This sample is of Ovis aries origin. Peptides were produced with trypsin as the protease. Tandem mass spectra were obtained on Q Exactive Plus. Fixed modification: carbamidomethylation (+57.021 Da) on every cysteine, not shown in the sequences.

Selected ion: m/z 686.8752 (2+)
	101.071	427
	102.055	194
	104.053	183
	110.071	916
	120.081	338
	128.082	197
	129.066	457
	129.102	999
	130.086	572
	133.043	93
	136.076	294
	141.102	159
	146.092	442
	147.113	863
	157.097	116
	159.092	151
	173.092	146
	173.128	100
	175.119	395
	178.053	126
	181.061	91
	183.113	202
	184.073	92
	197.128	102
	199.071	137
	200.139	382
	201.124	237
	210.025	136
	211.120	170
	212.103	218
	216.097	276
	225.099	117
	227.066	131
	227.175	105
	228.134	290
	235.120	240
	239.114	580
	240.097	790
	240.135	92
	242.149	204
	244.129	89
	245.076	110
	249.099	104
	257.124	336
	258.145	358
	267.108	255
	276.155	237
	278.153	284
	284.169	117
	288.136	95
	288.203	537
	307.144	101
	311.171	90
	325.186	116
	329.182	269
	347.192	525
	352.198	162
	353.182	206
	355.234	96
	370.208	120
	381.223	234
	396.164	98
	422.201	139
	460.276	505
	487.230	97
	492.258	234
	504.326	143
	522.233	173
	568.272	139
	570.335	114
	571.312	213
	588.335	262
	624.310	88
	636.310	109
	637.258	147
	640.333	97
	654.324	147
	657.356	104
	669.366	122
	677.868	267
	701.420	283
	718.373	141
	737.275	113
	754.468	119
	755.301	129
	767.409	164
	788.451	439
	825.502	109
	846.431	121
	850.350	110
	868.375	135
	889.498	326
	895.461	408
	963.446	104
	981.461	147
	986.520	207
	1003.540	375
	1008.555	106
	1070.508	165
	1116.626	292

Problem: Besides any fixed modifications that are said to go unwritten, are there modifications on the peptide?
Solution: No, none to report.

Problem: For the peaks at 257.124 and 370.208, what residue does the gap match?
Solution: A difference of 113.084 is observed; it matches leucine or isoleucine (L/I), residue mass 113.084.

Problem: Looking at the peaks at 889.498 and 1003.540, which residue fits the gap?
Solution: The step is 114.042; asparagine (N) has residue mass 114.043 and matches it.

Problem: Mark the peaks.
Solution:
101.071: a1
102.055: imm(E)
129.102: y1-H2O
130.086: y1-NH3
147.113: y1
173.128: int. SL-CO
183.113: int. SL-H2O
200.139: int. LN-CO
201.124: int. SL
216.097: int. NT
228.134: int. LN
239.114: b2-H2O
240.097: b2-NH3
242.149: int. QL
257.124: b2
258.145: y2-H2O
276.155: y2
329.182: y3-H2O
347.192: y3
352.198: b3-H2O
353.182: b3-NH3
355.234: int. LQL
370.208: b3
460.276: y4
568.272: b5-NH3
571.312: y5-NH3
588.335: y5
654.324: b6-H2O
677.868: precursor-H2O^2
701.420: y6
767.409: b7-H2O
788.451: y7
889.498: y8
895.461: b8-H2O
986.520: y9-NH3
1003.540: y9
1008.555: b9-H2O
1116.626: y10

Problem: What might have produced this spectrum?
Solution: QQLNTSLQLAEK
Conf.: 99%